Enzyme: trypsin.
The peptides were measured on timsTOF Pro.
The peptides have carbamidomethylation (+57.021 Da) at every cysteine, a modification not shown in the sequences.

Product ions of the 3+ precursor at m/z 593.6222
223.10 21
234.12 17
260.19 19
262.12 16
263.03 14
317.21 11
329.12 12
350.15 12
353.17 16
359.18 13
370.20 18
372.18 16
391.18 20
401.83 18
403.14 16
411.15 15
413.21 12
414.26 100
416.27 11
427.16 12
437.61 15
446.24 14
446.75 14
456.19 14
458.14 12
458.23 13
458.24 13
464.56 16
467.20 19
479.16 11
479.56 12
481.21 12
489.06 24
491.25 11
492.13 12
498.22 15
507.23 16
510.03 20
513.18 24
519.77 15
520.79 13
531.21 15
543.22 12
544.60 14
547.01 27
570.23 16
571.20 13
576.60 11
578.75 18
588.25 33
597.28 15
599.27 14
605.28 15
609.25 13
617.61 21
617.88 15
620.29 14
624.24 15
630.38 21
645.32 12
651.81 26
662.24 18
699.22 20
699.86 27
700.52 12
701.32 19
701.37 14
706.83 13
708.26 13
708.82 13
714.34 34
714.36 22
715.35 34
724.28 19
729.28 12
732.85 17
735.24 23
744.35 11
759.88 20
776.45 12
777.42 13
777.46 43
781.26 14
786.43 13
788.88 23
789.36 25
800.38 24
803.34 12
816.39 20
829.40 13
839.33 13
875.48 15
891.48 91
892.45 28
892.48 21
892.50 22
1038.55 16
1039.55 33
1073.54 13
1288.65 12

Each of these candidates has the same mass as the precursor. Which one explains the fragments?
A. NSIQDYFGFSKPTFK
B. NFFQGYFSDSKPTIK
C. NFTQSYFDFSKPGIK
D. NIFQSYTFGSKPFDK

The answer is C. b and y ions matched to peaks: 0 for A, 3 for B, 9 for C and 0 for D.

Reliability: 0.99
Assigned peaks: a2 = 234.12, y2 = 260.19, b2 = 262.12, y3 = 317.21, y4 = 414.26, y8(2+) = 446.24, y9(2+) = 519.77, y12-H2O(2+) = 699.86, b6-NH3 = 724.28, y7 = 776.45, y8 = 891.48, y9 = 1038.55, y11 = 1288.65